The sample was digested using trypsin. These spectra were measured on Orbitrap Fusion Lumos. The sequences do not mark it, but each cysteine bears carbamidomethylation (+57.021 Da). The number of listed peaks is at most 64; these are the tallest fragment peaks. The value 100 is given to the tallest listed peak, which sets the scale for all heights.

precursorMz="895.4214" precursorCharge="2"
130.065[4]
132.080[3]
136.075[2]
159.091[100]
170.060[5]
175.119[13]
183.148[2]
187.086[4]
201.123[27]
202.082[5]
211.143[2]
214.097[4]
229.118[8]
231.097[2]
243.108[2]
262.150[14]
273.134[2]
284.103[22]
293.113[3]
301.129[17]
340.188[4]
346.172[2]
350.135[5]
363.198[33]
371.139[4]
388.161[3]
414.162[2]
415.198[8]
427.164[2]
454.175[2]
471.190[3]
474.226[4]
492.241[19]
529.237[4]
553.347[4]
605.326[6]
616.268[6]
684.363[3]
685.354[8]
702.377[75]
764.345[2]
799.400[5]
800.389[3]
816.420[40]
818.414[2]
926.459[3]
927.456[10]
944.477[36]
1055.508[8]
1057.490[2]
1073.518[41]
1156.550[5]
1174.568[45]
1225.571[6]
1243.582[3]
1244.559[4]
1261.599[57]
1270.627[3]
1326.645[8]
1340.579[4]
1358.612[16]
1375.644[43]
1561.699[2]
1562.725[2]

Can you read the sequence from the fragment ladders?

Converting the precursor at m/z 895.4214 (2+) to neutral mass gives 1788.828 Da.

y ions in order from the C-terminus, measured from water plus a proton (19.018):
y1 175.119: +156.101 = R
y2 262.150: +87.031 = S
y3 363.198: +101.048 = T
y4 492.241: +129.043 = E
y5 605.326: +113.085 = L/I
y6 702.377: +97.051 = P
y7 816.420: +114.043 = N
y8 944.477: +128.057 = Q
y9 1073.518: +129.041 = E
y10 1174.568: +101.050 = T
y11 1261.599: +87.031 = S
y12 1375.644: +114.045 = N
Subtracting the last y ion from MH+: 414.19 = a stretch of undetermined residues

Series: b; read from: N-terminus; start: a proton (1.007):
b2 229.118: +228.111 = a gap that could be D + L/I, or E + V, or M + P
b3 415.198: +186.080 = W
b4 529.237: +114.039 = N
b5 616.268: +87.031 = S

From these steps alone: [228.111]WNSTEQNPLETSR. I and L are not distinguished.

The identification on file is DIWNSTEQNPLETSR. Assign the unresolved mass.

- DI: calculated 228.111, observed 228.111
Calculated mass 1788.828 Da; observed 1788.828 Da.

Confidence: almost certain
Peak labels:
W immonium	159.091
y6	702.377
y11	1261.599
y10	1174.568
y12	1375.644
y9	1073.518
y7	816.420
y8	944.477
y3	363.198
a2	201.123
y4	492.241
int(WN)	301.129
y12-NH3	1358.612
y2	262.150
y1	175.119
y8-NH3	927.456
b2	229.118
y6-NH3	685.354
b3	415.198
y9-H2O	1055.508
b5	616.268
y5	605.326
int(NS)	202.082
y10-H2O	1156.550
y7-NH3	799.400
b4	529.237
int(PLE)	340.188
y4-H2O	474.226
int(WNS)	388.161
y6-H2O	684.363
y8-H2O	926.459
y11-H2O	1243.582
int(WN-CO)	273.134
int(PL)	211.143
int(PL-CO)	183.148
int(TE)	231.097
int(QN)	243.108
y3-NH3	346.172